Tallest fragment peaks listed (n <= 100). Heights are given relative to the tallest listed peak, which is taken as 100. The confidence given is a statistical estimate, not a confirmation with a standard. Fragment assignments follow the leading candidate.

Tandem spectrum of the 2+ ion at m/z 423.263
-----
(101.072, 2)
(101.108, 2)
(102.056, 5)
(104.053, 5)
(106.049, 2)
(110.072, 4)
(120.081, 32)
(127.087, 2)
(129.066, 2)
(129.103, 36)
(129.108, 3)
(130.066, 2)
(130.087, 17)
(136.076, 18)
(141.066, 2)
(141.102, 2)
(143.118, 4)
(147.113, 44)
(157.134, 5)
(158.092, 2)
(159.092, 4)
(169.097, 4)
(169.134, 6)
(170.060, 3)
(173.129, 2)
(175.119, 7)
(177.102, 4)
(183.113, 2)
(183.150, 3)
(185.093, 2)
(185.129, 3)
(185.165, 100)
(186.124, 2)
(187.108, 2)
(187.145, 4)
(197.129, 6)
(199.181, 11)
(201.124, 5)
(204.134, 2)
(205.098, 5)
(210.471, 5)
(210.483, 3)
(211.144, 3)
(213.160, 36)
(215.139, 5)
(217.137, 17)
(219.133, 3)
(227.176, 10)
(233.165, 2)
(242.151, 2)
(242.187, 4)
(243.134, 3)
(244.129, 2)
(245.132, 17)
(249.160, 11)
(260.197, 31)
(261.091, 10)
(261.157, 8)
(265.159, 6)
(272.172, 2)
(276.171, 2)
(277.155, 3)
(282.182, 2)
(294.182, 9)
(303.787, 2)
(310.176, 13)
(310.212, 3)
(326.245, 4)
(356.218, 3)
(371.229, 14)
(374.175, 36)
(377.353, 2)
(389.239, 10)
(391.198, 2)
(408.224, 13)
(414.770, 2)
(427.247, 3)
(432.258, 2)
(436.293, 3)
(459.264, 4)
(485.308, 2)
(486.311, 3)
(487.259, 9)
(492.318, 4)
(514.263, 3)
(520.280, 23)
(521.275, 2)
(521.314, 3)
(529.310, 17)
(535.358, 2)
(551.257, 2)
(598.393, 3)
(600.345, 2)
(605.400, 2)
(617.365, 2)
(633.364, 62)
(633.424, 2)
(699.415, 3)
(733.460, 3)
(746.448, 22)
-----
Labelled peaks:
- 147.113: y1 +K
- 260.197: y2 +L
- 389.239: y3 +E
- 520.280: y4 +M
- 633.364: y5 +L
- 746.448: y6 +L
- 213.160: b2 +VL
- 326.245: b3 +L
- 699.415: b6 +MEL
- 129.103: y1-18
- 130.087: y1-17
- 242.187: y2-18
- 371.229: y3-18
- 185.165: a2
- 199.181: int LL-28
- 215.139: int EL-28
- 217.137: int LM-28
- 227.176: int LL
- 243.134: int EL
- 245.132: int LM
- 261.091: int ME
- 374.175: int LME
- 487.259: int LLME
- 101.108: Imm-K
- 102.056: Imm-E
- 104.053: Imm-M
Top hit: VLLMELK - almost certain, 99%
Chemical formula: C39H72N8O10S
Calculated monoisotopic mass: 844.5092 Da
Share of listed intensity explained: 63%
Bond coverage: 6 of 6
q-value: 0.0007
Neutral mass: 844.511 Da
Order not fixed by the main ion series: none

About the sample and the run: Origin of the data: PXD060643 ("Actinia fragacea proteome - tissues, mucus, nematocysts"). Species: Actinia fragacea. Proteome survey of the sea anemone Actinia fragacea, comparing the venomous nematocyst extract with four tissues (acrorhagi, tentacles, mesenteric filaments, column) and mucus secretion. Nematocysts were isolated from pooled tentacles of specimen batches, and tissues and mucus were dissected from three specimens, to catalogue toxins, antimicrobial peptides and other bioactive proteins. Recorded for this sample: extract: SDT buffer protein extract, trypsin digest. Digestion enzyme: trypsin. Peptides were fragmented with HCD and the spectra were recorded on Q Exactive HF.